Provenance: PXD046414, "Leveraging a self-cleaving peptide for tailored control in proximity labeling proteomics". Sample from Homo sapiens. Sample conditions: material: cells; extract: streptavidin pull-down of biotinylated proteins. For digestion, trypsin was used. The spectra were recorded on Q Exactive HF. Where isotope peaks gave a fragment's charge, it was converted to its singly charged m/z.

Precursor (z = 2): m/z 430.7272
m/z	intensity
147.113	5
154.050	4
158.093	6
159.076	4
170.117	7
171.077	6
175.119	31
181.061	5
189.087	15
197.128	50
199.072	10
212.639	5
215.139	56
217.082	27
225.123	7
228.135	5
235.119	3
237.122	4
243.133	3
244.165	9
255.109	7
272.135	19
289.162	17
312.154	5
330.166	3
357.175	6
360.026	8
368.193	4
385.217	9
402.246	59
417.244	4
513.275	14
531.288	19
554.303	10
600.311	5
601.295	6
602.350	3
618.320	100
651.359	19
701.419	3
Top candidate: EISELNR
Estimated probability: 0.99
Theoretical neutral mass: 859.4399 Da | Matched intensity: 72% | Measured neutral mass: 859.440 Da | Termini: one end was not made by the enzyme | Stretches of unproven order: E1-I2
Assignments: 618.320: y_5, 402.246: y_3, 215.139: a_2, 175.119: y_1, 217.082: int(SE), 272.135: y_2-NH3, 531.288: y_4, 289.162: y_2, 189.087: int(SE-CO), 513.275: y_4-H2O, 199.072: int(SE-H2O), 385.217: y_3-NH3, 225.123: b_2-H2O, 158.093: y_1-NH3, 357.175: int(ELN), 601.295: y_5-NH3, 228.135: int(LN), 312.154: b_3-H2O, 600.311: y_5-H2O, 243.133: b_2, 330.166: b_3